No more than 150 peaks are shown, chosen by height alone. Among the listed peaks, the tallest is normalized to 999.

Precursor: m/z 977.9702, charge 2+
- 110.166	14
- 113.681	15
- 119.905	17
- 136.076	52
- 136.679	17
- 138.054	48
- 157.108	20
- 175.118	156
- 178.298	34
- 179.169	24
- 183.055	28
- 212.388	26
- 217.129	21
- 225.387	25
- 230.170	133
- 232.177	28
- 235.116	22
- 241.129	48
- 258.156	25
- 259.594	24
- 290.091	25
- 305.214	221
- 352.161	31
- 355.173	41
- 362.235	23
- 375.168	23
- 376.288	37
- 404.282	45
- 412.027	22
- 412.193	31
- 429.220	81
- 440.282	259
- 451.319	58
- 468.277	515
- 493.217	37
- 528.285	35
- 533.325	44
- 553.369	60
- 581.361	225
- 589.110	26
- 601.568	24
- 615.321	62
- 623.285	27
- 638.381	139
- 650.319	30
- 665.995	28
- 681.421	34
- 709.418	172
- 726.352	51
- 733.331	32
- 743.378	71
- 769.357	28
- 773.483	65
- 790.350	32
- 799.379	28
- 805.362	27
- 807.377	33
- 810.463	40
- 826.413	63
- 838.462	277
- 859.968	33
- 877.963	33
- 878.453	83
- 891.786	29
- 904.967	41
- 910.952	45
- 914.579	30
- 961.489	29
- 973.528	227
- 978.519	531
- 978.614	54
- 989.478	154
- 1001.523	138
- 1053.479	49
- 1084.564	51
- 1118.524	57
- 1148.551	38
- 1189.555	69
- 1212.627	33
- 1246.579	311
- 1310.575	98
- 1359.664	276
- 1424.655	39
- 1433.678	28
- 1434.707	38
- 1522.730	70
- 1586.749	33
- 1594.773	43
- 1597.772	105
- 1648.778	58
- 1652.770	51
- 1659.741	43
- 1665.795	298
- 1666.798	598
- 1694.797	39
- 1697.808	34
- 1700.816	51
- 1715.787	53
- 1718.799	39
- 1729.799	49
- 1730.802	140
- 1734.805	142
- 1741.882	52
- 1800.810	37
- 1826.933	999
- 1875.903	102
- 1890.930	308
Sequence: (tmtpro)-YLGAEYM(ox)QSVGNM(ox)R (99%)
PTMs: a TMTpro tag on the N-terminus, oxidation on M7 and oxidation on M13
Theoretical neutral mass: 1953.9249 Da
Share of listed intensity explained: 33%
Cleavages seen: 9 of 13
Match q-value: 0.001
Protein match: Serotransferrin (Tf, Q921I1)
Organism: Mus musculus
Order taken from the database: Q8-V10, G11-M13
Ion assignments: imm(Y) at 136.076 | y1-H2O+ at 157.108 | y1+ at 175.118 | y2-CH4SO+ at 258.156 | whole tag at 305.214 | y4-CH4SO+ at 429.220 | a1+ at 440.282 | b1+ at 468.277 | y4+ at 493.217 | y5-CH4SO+ at 528.285 | a2+ at 553.369 | b2+ at 581.361 | y6-CH4SO+ at 615.321 | b3+ at 638.381 | a4+ at 681.421 | b4+ at 709.418 | y7-CH4SO+ at 743.378 | y7-NH3+ at 790.350 | y7+ at 807.377 | a5+ at 810.463 | b5+ at 838.462 | a6+ at 973.528 | b6+ at 1001.523 | y9-CH4SO+ at 1053.479 | b7-CH4SO+ at 1084.564 | b7+ at 1148.551 | b8-CH4SO+ at 1212.627 | y12-CH4SO+ at 1310.575

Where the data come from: The biological source of the sample is Mus musculus. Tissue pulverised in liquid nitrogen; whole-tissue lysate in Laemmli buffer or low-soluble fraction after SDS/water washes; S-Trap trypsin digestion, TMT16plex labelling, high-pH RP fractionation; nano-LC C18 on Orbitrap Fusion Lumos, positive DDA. Sample details: strain: C57BL/6J; genotype: wild type; mixed in run: ages 6, 15, 24 and 30 months. The digest was prepared with trypsin. Spectrometer: Orbitrap Fusion Lumos.